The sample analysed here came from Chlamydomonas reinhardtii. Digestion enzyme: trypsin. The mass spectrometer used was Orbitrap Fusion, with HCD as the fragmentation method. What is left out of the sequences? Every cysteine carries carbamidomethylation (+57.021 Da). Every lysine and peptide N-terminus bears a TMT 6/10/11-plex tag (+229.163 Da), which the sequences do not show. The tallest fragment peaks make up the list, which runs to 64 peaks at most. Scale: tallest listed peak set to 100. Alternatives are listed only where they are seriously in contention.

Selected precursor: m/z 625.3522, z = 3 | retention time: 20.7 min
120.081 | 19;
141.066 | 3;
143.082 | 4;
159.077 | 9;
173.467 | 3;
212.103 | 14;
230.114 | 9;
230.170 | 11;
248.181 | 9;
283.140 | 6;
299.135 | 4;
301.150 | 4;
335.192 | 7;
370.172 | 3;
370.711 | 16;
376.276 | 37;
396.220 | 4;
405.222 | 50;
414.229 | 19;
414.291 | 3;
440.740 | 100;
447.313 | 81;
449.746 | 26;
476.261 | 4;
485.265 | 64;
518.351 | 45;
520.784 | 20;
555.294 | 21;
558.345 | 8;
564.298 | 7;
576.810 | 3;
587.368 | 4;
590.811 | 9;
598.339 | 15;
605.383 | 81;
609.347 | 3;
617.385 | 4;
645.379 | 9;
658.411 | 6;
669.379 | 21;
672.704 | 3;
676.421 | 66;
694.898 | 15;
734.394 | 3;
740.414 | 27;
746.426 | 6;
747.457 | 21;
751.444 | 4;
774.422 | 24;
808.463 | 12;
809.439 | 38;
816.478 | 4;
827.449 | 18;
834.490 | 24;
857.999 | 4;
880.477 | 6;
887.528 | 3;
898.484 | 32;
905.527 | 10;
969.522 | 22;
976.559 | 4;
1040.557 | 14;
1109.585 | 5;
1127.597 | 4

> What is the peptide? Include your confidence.
VGPDAASAAASAASAAK
Chance of being right: 0.99
Alternative assignments: none in contention

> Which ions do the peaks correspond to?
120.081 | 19 ?;
141.066 | 3 int AS-H2O;
143.082 | 4 int AA;
159.077 | 9 int AS;
173.467 | 3 ?;
212.103 | 14 int AAS-H2O;
230.114 | 9 int AAS;
230.170 | 11 intact tag;
248.181 | 9 ?;
283.140 | 6 ?;
299.135 | 4 ?;
301.150 | 4 int AASA;
335.192 | 7 ?;
370.172 | 3 ?;
370.711 | 16 ?;
376.276 | 37 y1;
396.220 | 4 ?;
405.222 | 50 ?;
414.229 | 19 ?;
414.291 | 3 ?;
440.740 | 100 ?;
447.313 | 81 y2;
449.746 | 26 ?;
476.261 | 4 ?;
485.265 | 64 ?;
518.351 | 45 y3;
520.784 | 20 ?;
555.294 | 21 ?;
558.345 | 8 ?;
564.298 | 7 ?;
576.810 | 3 ?;
587.368 | 4 y4-H2O;
590.811 | 9 ?;
598.339 | 15 b4;
605.383 | 81 y4;
609.347 | 3 ?;
617.385 | 4 ?;
645.379 | 9 ?;
658.411 | 6 y5-H2O;
669.379 | 21 b5;
672.704 | 3 ?;
676.421 | 66 y5;
694.898 | 15 ?;
734.394 | 3 ?;
740.414 | 27 b6;
746.426 | 6 ?;
747.457 | 21 y6;
751.444 | 4 ?;
774.422 | 24 ?;
808.463 | 12 ?;
809.439 | 38 b7-H2O;
816.478 | 4 y7-H2O;
827.449 | 18 b7;
834.490 | 24 y7;
857.999 | 4 ?;
880.477 | 6 b8-H2O;
887.528 | 3 ?;
898.484 | 32 b8;
905.527 | 10 y8;
969.522 | 22 b9;
976.559 | 4 y9;
1040.557 | 14 b10;
1109.585 | 5 b11-H2O;
1127.597 | 4 b11

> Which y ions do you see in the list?
y1, y2, y3, y4, y5, y6, y7, y8 and y9.

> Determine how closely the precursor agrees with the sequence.
Calculation gives m/z 625.3510, hence an error of +2.0 ppm.

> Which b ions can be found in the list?
b4, b5, b6, b7, b8, b9, b10 and b11.

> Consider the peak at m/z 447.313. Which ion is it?
You are looking at y2 at m/z 447.313, which corresponds to the last 2 residues (AK), charge 1+.